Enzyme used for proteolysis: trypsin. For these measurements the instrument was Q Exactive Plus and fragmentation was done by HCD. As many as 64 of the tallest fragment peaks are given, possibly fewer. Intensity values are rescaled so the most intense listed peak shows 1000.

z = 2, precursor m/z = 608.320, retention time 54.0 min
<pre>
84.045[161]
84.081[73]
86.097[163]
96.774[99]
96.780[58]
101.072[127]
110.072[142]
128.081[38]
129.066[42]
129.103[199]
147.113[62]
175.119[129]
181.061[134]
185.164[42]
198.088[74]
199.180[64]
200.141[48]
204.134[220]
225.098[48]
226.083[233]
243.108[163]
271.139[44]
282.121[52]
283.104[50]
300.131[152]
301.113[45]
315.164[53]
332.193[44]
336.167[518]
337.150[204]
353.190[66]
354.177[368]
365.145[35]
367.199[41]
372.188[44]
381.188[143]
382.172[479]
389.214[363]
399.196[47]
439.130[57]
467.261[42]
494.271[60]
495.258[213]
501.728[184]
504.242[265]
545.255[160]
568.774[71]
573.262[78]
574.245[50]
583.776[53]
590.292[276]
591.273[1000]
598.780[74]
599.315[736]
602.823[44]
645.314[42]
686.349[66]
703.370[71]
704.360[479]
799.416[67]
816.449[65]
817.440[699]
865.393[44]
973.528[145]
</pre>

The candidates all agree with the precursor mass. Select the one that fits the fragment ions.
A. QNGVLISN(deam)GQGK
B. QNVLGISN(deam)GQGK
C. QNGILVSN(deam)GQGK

Option A, QNGVLISN(deam)GQGK.

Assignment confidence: almost certain
Ion assignments:
imm(Q-17) 84.045
imm(K-17) 84.081
imm(L/I) 86.097
a1 101.072
y1-18 129.103
y1 147.113
y2 204.134
b2-18 225.098
b2-17 226.083
b2 243.108
int. NGV 271.139
b3-18 282.121
b3-17 283.104
b3 300.131
int. N(deam)GQ 301.113
y3-17 315.164
y3 332.193
y4-17 372.188
b4-18 381.188
b4-17 382.172
y4 389.214
b4 399.196
b5-18 494.271
b5-17 495.258
y5 504.242
y6-18 573.262
y6-17 574.245
y6 591.273
p-18^2 599.315
y7-18 686.349
y7 704.360
y8 817.440
y10 973.528